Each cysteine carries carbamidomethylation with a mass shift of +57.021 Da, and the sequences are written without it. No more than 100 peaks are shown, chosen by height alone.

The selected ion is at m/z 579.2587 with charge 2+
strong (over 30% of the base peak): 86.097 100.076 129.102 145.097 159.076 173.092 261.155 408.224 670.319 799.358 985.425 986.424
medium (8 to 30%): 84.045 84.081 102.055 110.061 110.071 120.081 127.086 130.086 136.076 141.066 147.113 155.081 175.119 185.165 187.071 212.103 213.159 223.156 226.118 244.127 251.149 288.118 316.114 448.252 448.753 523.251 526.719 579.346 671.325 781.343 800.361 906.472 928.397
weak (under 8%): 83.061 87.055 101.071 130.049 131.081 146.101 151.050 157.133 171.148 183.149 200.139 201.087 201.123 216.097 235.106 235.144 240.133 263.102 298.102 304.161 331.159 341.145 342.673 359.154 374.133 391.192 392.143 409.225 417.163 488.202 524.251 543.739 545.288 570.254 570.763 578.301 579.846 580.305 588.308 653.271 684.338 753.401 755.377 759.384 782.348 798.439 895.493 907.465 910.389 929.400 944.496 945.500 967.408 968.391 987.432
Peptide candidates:
1. ATGEEFDFNK [high]
Modified residues: none | Matched intensity: 69% | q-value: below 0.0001 | Order taken from the database: none
Explained peaks:
- y1, 147.113
- y2, 261.155
- y3, 408.224
- y4, 523.251
- y5, 670.319
- y6, 799.358
- y7, 928.397
- y8, 985.425
- y9^2, 543.739
- b2, 173.092
- b4, 359.154
- b5, 488.202
- y1-H2O, 129.102
- y1-NH3, 130.086
- y2-NH3, 244.127
- y3-NH3, 391.192
- y6-H2O, 781.343
- y7-H2O, 910.389
- y8-H2O, 967.408
- y8-NH3, 968.391
- b2-H2O, 155.081
- b3-H2O, 212.103
- b4-H2O, 341.145
- a2, 145.097
- a4, 331.159
- parent-H2O^2, 570.254
- int. TG-CO, 131.081
- int. TG-H2O, 141.066
- int. TG, 159.076
- int. GE, 187.071
- int. FD-CO, 235.106
- int. FD, 263.102
- int. TGE, 288.118
- int. GEE-H2O, 298.102
- int. GEE, 316.114
- int. EFD-H2O, 374.133
- int. EFD, 392.143
- int. TGEE, 417.163
- E-H2O immonium, 84.045
- K-NH3 immonium, 84.081
- N immonium, 87.055
- E immonium, 102.055
- F immonium, 120.081
- a2 iso1, 146.101
- y3 iso1, 409.225
- y4 iso1, 524.251
- y5 iso1, 671.325
- y6-H2O iso1, 782.348
- y6 iso1, 800.361
- y7 iso1, 929.400
- y8 iso1, 986.424
- y8 iso2, 987.432

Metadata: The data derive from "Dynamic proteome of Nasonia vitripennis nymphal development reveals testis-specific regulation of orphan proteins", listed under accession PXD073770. Taxonomy: Nasonia vitripennis. The protease used was trypsin. MS used: Q Exactive HF.